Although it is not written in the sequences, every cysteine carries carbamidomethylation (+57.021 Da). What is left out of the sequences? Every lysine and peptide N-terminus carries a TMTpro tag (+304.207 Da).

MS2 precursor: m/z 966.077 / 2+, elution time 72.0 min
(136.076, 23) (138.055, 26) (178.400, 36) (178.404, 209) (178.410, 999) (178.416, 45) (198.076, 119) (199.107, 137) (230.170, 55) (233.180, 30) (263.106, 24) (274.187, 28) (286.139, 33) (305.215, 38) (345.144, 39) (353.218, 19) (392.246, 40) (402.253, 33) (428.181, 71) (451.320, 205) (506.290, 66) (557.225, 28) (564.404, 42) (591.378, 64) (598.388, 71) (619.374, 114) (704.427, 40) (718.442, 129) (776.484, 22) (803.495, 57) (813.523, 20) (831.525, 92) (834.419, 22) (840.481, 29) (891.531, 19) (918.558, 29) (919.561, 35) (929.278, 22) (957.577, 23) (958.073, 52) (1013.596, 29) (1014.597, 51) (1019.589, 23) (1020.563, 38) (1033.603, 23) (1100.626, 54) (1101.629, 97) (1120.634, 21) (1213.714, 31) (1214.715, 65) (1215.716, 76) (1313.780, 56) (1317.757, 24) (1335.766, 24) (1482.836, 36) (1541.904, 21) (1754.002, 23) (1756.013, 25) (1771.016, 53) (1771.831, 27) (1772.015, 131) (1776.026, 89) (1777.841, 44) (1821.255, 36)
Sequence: SNIVLSGGSTLFK, high, 99%
Modifications: only the fixed ones; Molecular formula: C75[13C]14H149N17[15N]4O25; Calculated monoisotopic mass: 1930.1385 Da; Bond coverage: 8 of 12; Species: Homo sapiens; Order not shown by the fragments: G7-L11
Assigned peaks: {"305.22": "tag ion", "392.25": "b1", "451.32": "y1", "506.29": "b2", "591.38": "a3", "598.39": "y2", "619.37": "b3", "704.43": "y11-H2O++", "718.44": "b4", "813.52": "b5-H2O", "831.53": "b5", "918.56": "b6", "1013.60": "y7", "1014.60": "b8-H2O", "1100.63": "y8", "1101.63": "b9-H2O", "1213.71": "y9"}

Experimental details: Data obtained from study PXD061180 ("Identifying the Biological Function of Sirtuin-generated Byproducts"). The sample is from Homo sapiens. Sample details: strain: HCT116; material: cell lysate; extract: soluble fraction after 48-58 °C heat gradient; multiplexed treatments: water control, O-acetyl-ADP-ribose, ADP-ribose, nicotinamide, NAD, AMP (1 mM each). The peptides come from proteins digested with trypsin. The measurements used Orbitrap Fusion Lumos as the mass spectrometer and HCD for fragmentation.